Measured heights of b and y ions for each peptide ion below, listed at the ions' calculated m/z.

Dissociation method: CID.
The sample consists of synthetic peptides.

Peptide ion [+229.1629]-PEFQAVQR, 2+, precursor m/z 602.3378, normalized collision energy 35
175.119	11	y1
303.178	5	y2
327.223	1	b1
402.246	21	y3
439.230	2	y7^2
456.266	95	b2
473.283	14	y4
603.334	2	b3
731.393	54	b4
748.410	95	y6
802.430	100	b5
877.453	16	y7
901.498	91	b6
1029.557	67	b7

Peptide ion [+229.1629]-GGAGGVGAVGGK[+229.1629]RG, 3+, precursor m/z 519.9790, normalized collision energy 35
232.140	1	y2
323.714	2	y4^2
344.213	5	b2
352.224	4	y5^2
401.758	6	y6^2
415.250	2	b3
437.277	3	y7^2
465.788	6	y8^2
472.272	6	b4
515.322	5	y9^2
529.293	15	b5
543.833	2	y10^2
572.343	5	y11^2
589.398	1	y3
628.362	9	b6
636.373	2	y13^2
646.420	3	y4
663.898	4	b12^2
685.383	24	b7
703.441	100	y5
756.420	25	b8
802.510	3	y6
855.489	4	b9
873.547	1	y7
930.568	2	y8

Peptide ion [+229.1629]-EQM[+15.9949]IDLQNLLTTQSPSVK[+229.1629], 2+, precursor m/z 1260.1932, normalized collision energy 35
376.276	27	y1
475.344	7	y2
487.271	13	b2
634.307	7	b3
659.429	100	y4
746.461	60	y5
747.391	33	b4
862.418	53	b5
874.520	27	y6
975.502	60	b6
1076.615	67	y8
1103.560	20	b7
1189.699	40	y9
1217.603	13	b8
1302.783	13	y10
1330.687	27	b9
1416.826	27	y11
1443.771	33	b10
1544.819	40	b11
1657.969	60	y13
1772.996	20	y14
1773.925	27	b13
1860.957	27	b14

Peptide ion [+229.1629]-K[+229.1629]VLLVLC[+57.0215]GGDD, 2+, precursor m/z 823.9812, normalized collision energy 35
363.115	3	y4
506.370	100	b5^2
523.145	24	y5
562.912	81	b6^2
587.428	25	b1
636.229	21	y6
642.928	61	b7^2
671.438	26	b8^2
686.497	19	b2
699.949	35	b9^2
735.298	8	y7
757.462	93	b10^2
799.581	32	b3
848.382	4	y8
912.665	54	b4
961.466	3	y9
1011.733	81	b5
1060.534	2	y10
1124.817	54	b6
1284.848	4	b7

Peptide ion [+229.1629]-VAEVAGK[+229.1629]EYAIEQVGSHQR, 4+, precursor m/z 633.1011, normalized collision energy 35
220.622	1	y3^2
292.649	4	y5^2
303.178	5	y2
329.239	1	b1
342.183	3	y6^2
400.276	1	b2
406.212	2	y7^2
440.236	4	y3
470.733	2	y8^2
527.268	11	y4
529.318	13	b3
557.355	14	b7^2
562.794	1	y10^2
584.290	57	y5
610.994	3	y14^3
621.877	21	b8^2
644.326	1	y11^2
667.695	3	y16^3
683.358	21	y6
699.424	4	b5
703.408	31	b9^2
734.389	4	y18^3
738.927	100	b10^2
743.076	5	b17^3
756.445	1	b6
785.762	8	b18^3
795.469	53	b11^2
811.417	15	y7
859.990	33	b12^2
915.987	2	y14^2
924.019	38	b13^2
940.460	10	y8
973.554	4	b14^2
1002.064	2	b15^2
1045.580	2	b16^2
1053.544	2	y9

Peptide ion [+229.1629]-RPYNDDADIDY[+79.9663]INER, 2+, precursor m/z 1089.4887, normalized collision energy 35
386.271	18	b1
418.204	7	y3
501.718	3	y7^2
531.289	5	y4
559.232	2	y8^2
588.778	3	b8^2
645.320	3	b9^2
646.387	5	b3
652.264	5	y10^2
702.833	5	b10^2
760.430	9	b4
766.799	4	y12^2
774.318	84	y5
824.348	4	b11^2
848.330	3	y13^2
875.457	100	b5
889.345	21	y6
896.857	4	y14^2
937.912	3	b13^2
990.484	91	b6
1002.429	93	y7
1061.521	22	b7
1117.456	5	y8
1176.548	80	b8
1188.493	60	y9
1289.632	10	b9
1303.520	58	y10
1404.659	84	b10
1418.547	4	y11
1532.590	3	y12
1647.689	2	b11
1695.653	7	y13
1760.773	2	b12
1792.706	23	y14
1874.816	2	b13

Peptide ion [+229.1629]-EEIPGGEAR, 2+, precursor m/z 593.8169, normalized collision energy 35
175.119	6	y1
246.156	67	y2
359.213	17	b1
432.220	1	y4
488.255	79	b2
489.242	11	y5
586.294	43	y6
601.339	59	b3
698.392	2	b4
699.378	32	y7
755.414	6	b5
812.435	11	b6
828.421	20	y8
941.478	100	b7
1012.515	16	b8